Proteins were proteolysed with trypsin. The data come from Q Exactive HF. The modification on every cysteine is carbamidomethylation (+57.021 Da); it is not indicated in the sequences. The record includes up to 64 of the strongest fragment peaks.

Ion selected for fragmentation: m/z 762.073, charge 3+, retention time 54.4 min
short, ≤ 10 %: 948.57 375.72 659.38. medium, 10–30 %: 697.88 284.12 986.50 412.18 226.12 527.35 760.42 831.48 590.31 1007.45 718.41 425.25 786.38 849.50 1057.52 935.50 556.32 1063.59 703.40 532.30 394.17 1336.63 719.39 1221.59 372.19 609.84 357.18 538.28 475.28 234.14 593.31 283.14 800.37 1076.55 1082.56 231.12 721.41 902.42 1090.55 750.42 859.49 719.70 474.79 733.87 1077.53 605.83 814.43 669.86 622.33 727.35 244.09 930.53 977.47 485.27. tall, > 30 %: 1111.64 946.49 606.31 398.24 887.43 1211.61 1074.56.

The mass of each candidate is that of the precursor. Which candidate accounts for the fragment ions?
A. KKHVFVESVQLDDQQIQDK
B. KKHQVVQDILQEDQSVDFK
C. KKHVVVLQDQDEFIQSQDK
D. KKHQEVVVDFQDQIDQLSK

Choice D (KKHQEVVVDFQDQIDQLSK). Tally of matched b and y ions: 0 for A, 1 for B, 0 for C and 17 for D.

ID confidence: 90%
Annotated peaks:
234.14  y2
357.18  int. QEV
375.72  b6²⁺
425.25  b7²⁺
474.79  b8²⁺
475.28  y4
532.30  b9²⁺
590.31  y5
605.83  b10²⁺
669.86  b11²⁺
703.40  y6
750.42  b6
814.43  y7-NH3
831.48  b7-H2O
849.50  b7
946.49  y8
948.57  b8
1057.52  y9-NH3
1063.59  b9
1221.59  y10
1336.63  y11